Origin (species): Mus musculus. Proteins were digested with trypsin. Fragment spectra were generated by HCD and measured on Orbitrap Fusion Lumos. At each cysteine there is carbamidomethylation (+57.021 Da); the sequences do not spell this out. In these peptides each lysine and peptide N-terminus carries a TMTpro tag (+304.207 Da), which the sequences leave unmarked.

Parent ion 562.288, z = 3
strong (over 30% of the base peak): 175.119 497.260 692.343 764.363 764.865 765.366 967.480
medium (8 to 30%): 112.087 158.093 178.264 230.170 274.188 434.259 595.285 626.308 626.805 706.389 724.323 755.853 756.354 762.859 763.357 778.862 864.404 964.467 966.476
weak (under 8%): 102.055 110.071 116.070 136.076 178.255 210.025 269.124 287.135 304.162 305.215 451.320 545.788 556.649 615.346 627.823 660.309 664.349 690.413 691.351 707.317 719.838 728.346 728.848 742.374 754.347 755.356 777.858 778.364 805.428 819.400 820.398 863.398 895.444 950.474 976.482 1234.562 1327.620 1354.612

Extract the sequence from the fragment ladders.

A precursor at m/z 562.288 with charge 3+ means a neutral mass of 1683.842 Da.

y series | from C-terminus | start H2O + H+ (19.018):
y1 175.119: +156.101 = R
y2 304.162: +129.043 = E
y4 595.285: +291.123 = a gap that could be Q + Y
y5 724.323: +129.038 = E
Subtracting the last y ion from MH+: 960.53 = an unread stretch

b ladder, read from the N-terminal end, beginning with a proton (1.007):
b1 434.259: +433.252 = E with the terminal +304.21
b3 692.343: +258.084 = a mass that would fit E + E
b4 805.428: +113.085 = L/I

Given the precursor mass, the b ion at 805.428 and the y ion at 724.323 break bonds that are 156.11 apart: R

Result: E<gap 258.084>LRE<gap 291.123>ER, incomplete where a mass is shown. Read L as L or I.

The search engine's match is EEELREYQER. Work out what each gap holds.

EE accounts for the 258.084 gap (calc. 258.085).
YQ accounts for the 291.123 gap (calc. 291.122).
Total: 1683.839 Da calculated, 1683.842 Da from the precursor.

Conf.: 99%
Ion assignments:
mz,ion
102.055,imm(E)
112.087,imm(R-NH3)
136.076,imm(Y)
158.093,y1-NH3
175.119,y1
287.135,y2-NH3
304.162,y2
305.215,tag ion
434.259,b1
497.260,y7^2
545.788,b6^2
595.285,y4
626.308,y9^2
626.805,y9^2 isotope
664.349,a3
691.351,b8^2
692.343,b3
724.323,y5
805.428,b4
863.398,y6-NH3
976.482,y7-NH3
1234.562,y9-NH3